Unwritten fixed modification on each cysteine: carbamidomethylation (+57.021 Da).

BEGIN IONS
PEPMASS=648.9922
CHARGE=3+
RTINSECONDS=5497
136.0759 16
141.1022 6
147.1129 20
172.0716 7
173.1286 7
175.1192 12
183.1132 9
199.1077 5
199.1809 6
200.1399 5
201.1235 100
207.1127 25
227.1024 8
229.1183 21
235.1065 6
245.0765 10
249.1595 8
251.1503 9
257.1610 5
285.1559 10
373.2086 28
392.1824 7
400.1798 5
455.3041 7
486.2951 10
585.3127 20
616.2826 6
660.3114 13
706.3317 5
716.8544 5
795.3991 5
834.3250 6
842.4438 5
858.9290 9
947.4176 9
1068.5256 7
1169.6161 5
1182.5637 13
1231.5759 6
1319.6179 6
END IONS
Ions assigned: 201.1235 [a2], 373.2086 [y3], 229.1183 [b2], 147.1129 [y1], 1182.5637 [y10], 660.3114 [y11(2+)], 285.1559 [internal LGN], 486.2951 [y4], 251.1503 [internal IH], 858.9290 [y15(2+)], 227.1024 [internal PE], 172.0716 [internal GN], 1319.6179 [y11], 400.1798 [b4], 795.3991 [y7], 199.1077 [internal PE-28], 716.8544 [y12(2+)]
Interpretation: DLGNIIHNLCGHDLPEK (prob. 99%)
Chemical formula: C83H133N25O27S
Precursor mass error: +1.2 ppm
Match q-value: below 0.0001
Protein: Phosphoinositide 3-kinase regulatory subunit 4 (Pik3r4, Q8VD65)
Position in protein: 349-365
Taxon: Mus musculus
Observed mass: 1943.955 Da

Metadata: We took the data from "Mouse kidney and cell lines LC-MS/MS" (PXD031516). Derived from Mus musculus. Sample conditions: genotype: wild type. Enzyme: trypsin. Fragmentation was carried out by HCD.